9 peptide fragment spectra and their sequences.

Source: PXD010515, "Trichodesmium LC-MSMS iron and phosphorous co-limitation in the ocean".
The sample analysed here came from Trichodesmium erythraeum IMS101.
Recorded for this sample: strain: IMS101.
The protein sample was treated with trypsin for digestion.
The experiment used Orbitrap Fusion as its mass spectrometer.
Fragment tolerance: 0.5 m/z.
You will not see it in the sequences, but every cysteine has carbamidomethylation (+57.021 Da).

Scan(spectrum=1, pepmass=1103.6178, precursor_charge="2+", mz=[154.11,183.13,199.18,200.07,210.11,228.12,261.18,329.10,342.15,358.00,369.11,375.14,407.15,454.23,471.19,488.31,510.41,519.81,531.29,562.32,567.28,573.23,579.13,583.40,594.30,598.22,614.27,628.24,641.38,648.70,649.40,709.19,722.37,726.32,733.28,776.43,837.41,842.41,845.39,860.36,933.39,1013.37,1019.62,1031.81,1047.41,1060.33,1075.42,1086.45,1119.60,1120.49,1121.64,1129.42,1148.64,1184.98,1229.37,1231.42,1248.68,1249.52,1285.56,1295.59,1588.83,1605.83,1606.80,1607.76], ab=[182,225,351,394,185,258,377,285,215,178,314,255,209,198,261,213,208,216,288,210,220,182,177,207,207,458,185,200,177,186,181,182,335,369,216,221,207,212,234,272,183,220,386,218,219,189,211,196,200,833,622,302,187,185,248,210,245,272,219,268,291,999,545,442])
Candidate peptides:
* FIINIPFLQPSLYSVVAER (probable)
What each peak is:
261.18 → b(2)
375.14 → y(3)
471.19 → b(4)-NH3
488.31 → b(4)
573.23 → y(5)
583.40 → b(5)-H2O
845.39 → b(7)
1120.49 → y(10)
1121.64 → y(10) isotope
1248.68 → y(11)
1588.83 → y(14)-NH3
1605.83 → y(14)
1606.80 → y(14) isotope

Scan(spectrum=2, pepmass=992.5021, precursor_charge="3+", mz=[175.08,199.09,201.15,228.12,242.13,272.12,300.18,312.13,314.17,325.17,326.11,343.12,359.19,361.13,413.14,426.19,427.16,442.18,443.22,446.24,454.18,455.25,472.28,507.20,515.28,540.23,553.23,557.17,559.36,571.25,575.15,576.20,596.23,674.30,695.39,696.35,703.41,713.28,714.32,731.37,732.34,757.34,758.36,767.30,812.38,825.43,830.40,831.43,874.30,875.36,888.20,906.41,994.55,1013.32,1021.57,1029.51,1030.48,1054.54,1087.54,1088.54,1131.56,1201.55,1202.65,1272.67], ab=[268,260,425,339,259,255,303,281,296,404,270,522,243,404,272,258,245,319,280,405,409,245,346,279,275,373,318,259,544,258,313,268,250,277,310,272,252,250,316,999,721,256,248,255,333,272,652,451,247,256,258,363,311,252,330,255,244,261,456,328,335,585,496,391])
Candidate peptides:
* TSATVDGVVTVVDCEAVANGSLVGDIDALK (probable)
What each peak is:
242.13 → b(3)-H2O or y(2)-H2O
314.17 → y(3)-NH3
343.12 → b(4)-H2O
361.13 → b(4)
442.18 → b(5)-H2O
446.24 → y(4)
472.28 → y(9) 2+
557.17 → b(6)-H2O
559.36 → y(5)
575.15 → b(6)
674.30 → y(6)
713.28 → b(8)-H2O or y(7)-H2O
731.37 → y(7) or b(8)
767.30 → b(15) 2+
812.38 → b(9)-H2O or y(8)-H2O
830.40 → y(8) or b(9)
888.20 → b(18) 2+
1087.54 → y(11)
1088.54 → y(11) isotope
1201.55 → y(12)
1202.65 → y(12) isotope
1272.67 → y(13)

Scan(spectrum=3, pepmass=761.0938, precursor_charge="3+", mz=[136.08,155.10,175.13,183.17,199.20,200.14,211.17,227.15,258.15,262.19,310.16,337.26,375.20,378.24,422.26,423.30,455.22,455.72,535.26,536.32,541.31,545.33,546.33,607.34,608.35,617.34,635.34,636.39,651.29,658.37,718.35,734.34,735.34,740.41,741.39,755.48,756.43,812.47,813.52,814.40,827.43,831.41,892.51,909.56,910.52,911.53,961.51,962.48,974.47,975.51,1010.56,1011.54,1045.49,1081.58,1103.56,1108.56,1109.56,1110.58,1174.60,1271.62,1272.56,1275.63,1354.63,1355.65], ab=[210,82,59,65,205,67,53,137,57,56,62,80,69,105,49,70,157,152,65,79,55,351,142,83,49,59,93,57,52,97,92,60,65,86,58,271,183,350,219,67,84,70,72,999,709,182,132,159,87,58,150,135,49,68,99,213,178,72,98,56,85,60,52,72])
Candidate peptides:
* LLLGTHPTQFYTPGPIGIISR (confident)
What each peak is:
136.08 → Y immonium
175.13 → y(1)
199.20 → a(2) or b(4) 2+
227.15 → b(2)
262.19 → y(2)
375.20 → y(3)
378.24 → y(7) 2+
455.22 → y(9) 2+
545.33 → y(5)
546.33 → y(5) isotope
607.34 → a(6)
617.34 → b(6)-H2O
635.34 → b(6)
658.37 → y(6)
735.34 → b(13) 2+
755.48 → y(7)
812.47 → y(8)
813.52 → y(8) isotope
909.56 → y(9)
910.52 → y(9) isotope
961.51 → b(9)
962.48 → y(18)-H2O 2+
1010.56 → y(10) or b(19) 2+
1108.56 → b(10)
1109.56 → b(10) isotope
1271.62 → b(11)
1354.63 → b(12)-H2O
1355.65 → b(12)-NH3

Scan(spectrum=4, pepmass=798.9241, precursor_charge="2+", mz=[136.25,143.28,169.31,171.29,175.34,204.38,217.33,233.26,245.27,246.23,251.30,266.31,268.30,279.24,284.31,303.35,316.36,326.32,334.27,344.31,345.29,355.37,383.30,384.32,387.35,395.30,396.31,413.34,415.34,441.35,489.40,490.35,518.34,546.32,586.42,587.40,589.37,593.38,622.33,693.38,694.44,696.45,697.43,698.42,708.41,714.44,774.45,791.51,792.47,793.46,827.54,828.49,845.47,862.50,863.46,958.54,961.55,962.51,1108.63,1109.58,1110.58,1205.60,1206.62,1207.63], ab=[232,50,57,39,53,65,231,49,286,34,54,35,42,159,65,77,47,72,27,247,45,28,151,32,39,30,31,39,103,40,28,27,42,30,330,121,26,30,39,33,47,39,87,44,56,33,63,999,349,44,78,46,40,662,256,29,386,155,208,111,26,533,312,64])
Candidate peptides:
* YDIPFVAPGTYVVR (confident)
What each peak is:
279.24 → b(2)
396.31 → y(7) 2+
489.40 → b(4)
518.34 → y(4)-H2O
694.44 → y(6)
774.45 → y(7)-NH3
791.51 → y(7)
792.47 → y(7) isotope
845.47 → y(8)-NH3
862.50 → y(8)
863.46 → y(8) isotope
961.55 → y(9)
962.51 → y(9) isotope
1108.63 → y(10)
1109.58 → y(10) isotope
1205.60 → y(11)
1206.62 → y(11) isotope

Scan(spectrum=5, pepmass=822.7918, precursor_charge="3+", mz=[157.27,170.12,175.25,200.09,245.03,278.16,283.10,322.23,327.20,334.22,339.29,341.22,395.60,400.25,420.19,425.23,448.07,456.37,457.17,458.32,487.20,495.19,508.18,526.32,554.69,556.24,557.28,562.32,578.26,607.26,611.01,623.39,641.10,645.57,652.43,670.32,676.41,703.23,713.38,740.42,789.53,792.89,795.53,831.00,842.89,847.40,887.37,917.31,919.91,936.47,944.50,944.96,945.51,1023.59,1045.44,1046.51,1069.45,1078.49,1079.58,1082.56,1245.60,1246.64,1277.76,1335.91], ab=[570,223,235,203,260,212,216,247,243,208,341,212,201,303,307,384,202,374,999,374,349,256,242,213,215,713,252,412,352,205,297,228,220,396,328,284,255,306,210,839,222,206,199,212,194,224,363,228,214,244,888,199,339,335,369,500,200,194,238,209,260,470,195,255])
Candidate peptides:
* GVEPTPLVDTVISLTGFALVGGPAR (probable)
What each peak is:
175.25 → y(1)
400.25 → y(4)
457.17 → y(5)
458.32 → y(5) isotope
556.24 → y(6)
557.28 → y(6) isotope
623.39 → y(13) 2+
676.41 → b(7)-H2O
740.42 → y(8)
887.37 → y(9)
944.50 → y(10)
1045.44 → y(11)
1245.60 → y(13)

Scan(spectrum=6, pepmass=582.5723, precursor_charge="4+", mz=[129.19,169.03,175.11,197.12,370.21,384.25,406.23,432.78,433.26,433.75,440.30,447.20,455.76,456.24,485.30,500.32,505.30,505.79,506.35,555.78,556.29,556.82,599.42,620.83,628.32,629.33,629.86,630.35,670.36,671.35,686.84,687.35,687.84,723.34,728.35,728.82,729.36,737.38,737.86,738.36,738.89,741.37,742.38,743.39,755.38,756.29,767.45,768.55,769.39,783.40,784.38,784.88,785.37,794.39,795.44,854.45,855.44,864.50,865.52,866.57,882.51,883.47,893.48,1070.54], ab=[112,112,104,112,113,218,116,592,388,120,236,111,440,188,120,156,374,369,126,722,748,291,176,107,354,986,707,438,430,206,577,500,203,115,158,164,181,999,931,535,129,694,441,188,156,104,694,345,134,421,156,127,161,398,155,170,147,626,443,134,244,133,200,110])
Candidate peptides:
* KQLEELLTDFTVVSQRPAPR (confident)
What each peak is:
129.19 → b(2) 2+
175.11 → y(1)
370.21 → b(3)
406.23 → y(7) 2+
440.30 → y(4)
455.76 → y(8) 2+
505.30 → y(9) 2+
556.29 → y(10) 2+
628.32 → b(5)
629.33 → y(11) 2+
686.84 → y(12) 2+
723.34 → b(6)-H2O
737.38 → y(13) 2+
741.37 → b(6)
854.45 → b(7)
893.48 → y(8)-NH3
1070.54 → b(9)

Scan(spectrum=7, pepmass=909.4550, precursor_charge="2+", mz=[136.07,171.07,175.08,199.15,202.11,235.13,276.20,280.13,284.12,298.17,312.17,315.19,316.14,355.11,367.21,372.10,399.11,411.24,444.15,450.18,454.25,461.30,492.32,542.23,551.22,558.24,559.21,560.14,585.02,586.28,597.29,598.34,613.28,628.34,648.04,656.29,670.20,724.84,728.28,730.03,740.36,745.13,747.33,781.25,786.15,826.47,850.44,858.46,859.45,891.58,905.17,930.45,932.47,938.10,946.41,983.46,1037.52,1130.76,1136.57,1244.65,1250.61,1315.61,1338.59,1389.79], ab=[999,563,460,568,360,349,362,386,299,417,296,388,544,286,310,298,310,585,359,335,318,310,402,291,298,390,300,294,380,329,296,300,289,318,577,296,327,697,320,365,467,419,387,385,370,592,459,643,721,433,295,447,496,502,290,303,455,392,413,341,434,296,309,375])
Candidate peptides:
* EWLPTAYVPHYWAGK (probable)
What each peak is:
136.07 → Y immonium
298.17 → b(2)-H2O
316.14 → b(2)
411.24 → b(3)-H2O
461.30 → y(4)
858.46 → y(7)
1389.79 → y(12)

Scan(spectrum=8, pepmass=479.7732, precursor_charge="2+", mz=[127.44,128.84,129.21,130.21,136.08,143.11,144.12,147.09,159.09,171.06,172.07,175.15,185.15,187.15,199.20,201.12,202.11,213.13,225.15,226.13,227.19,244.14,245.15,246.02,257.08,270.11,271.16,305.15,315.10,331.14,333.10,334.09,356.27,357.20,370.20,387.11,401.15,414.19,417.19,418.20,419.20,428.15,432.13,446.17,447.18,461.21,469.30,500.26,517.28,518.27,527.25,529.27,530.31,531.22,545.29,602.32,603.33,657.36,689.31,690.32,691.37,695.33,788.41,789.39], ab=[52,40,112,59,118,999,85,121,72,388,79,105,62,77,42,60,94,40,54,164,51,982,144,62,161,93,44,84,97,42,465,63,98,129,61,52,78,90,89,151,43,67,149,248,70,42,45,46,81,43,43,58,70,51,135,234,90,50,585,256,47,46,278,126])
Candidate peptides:
* GIVSGGMIPK (confident)
What each peak is:
143.11 → a(2)
147.09 → y(1)
171.06 → b(2)
226.13 → y(2)-H2O
244.14 → y(2)
270.11 → b(3)
357.20 → b(4) or y(3)
414.19 → b(5)
527.25 → y(5)-H2O
545.29 → y(5)
602.32 → y(6) or b(7)
689.31 → y(7)
690.32 → y(7) isotope
788.41 → y(8)
789.39 → y(8) isotope

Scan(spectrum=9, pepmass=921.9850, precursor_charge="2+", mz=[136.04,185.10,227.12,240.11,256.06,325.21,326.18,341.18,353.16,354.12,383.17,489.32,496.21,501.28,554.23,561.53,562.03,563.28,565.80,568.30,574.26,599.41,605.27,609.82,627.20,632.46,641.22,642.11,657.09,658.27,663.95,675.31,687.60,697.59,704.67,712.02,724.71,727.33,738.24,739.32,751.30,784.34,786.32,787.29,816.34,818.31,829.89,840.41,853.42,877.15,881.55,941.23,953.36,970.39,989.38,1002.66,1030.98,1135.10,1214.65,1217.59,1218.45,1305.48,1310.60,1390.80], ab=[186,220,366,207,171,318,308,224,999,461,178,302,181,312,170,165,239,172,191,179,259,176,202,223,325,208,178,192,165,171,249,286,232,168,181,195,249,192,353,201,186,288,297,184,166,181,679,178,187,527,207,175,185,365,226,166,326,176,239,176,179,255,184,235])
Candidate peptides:
* [Gln->pyro-Glu]-QQLLYPQSNLNISDVK (probable)
What each peak is:
136.04 → Y immonium
240.11 → b(2)
325.21 → a(3)
353.16 → b(3)
561.53 → y(5)
658.27 → y(6)-NH3
675.31 → y(6)
989.38 → y(9)
1214.65 → y(11)